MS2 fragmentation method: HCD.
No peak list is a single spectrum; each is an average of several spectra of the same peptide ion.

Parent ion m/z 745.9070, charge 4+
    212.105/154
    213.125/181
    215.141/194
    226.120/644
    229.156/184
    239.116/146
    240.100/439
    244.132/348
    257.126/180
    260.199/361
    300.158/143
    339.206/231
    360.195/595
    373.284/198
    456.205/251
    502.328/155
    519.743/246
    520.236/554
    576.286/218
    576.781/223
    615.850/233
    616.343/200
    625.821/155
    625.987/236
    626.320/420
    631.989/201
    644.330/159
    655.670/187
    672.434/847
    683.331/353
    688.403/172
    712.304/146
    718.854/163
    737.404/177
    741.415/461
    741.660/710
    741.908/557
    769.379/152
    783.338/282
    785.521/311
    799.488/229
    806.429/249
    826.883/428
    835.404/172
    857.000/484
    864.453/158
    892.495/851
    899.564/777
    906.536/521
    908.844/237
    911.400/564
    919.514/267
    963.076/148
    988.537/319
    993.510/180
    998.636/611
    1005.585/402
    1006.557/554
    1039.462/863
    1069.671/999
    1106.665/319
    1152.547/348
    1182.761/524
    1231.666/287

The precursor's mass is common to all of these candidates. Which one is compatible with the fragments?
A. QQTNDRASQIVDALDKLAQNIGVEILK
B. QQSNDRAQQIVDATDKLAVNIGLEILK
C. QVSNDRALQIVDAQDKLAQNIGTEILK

Candidate B.

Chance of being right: 0.99
Assigned peaks: 239.116 is b2-H2O+, 240.100 is b2-NH3+, 244.132 is int(DK), 257.126 is b2+, 260.199 is y2+, 300.158 is int(GLE), 373.284 is y3+, 456.205 is b8-NH3++, 502.328 is y4+, 519.743 is b9-H2O++, 520.236 is b9-NH3++, 576.286 is b10-H2O++, 576.781 is b10-NH3++, 625.821 is b11-H2O++, 626.320 is b11-NH3++, 672.434 is y6+, 683.331 is b12-H2O++, 712.304 is b6-NH3+, 718.854 is b13-H2O++, 741.415 is parent-H2O++++, 741.660 is parent-NH3++++, 741.908 is parent-NH3++++ isotope, 769.379 is b14-H2O++, 783.338 is b7-NH3+, 785.521 is y7+, 799.488 is y15++, 826.883 is b15-H2O++, 857.000 is y16++, 899.564 is y8+, 906.536 is y17++, 908.844 is y25+++, 911.400 is b8-NH3+, 963.076 is y18++, 998.636 is y9+, 1039.462 is b9-NH3+, 1069.671 is y10+, 1152.547 is b10-NH3+, 1182.761 is y11+